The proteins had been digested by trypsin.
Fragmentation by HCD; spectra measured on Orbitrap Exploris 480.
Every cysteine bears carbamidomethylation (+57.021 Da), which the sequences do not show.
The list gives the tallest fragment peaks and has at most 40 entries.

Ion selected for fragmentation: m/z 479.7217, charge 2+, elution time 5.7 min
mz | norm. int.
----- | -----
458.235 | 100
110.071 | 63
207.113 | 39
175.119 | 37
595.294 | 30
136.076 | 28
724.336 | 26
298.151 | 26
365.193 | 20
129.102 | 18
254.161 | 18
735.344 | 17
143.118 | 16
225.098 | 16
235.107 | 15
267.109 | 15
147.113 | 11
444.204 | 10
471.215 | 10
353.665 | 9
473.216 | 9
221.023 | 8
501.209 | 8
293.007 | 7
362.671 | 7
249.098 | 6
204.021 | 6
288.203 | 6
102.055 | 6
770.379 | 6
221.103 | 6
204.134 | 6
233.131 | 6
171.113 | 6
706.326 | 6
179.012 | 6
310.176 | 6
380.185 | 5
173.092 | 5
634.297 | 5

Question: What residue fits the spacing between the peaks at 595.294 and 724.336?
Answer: Spacing 129.042 -> glutamate (E), residue mass 129.043.

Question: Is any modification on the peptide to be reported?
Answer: Modifications to report: none.

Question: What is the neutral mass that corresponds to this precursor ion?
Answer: First m/z − 1.00728, then × 2: 957.429 Da.

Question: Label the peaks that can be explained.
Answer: 175.119 [y1 +R]; 458.235 [y4 +PAD]; 595.294 [y5 +H]; 298.151 [y5^2]; 724.336 [y6 +E]; 362.671 [y6^2]; 444.204 [y7^2 +Y]; 235.107 [b2 +AY]; 501.209 [b4 +EH]; 706.326 [y6-H2O]; 353.665 [y6-H2O^2]; 207.113 [a2]; 473.216 [a4]; 249.098 [int(EH-H2O)]; 267.109 [int(EH)]; 102.055 [imm. E]; 110.071 [imm. H]; 136.076 [imm. Y]

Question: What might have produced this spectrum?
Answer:
1. AYEHPADR [confident]

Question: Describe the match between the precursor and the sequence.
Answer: Using the theoretical m/z of 479.7225, one obtains an error of -1.7 ppm.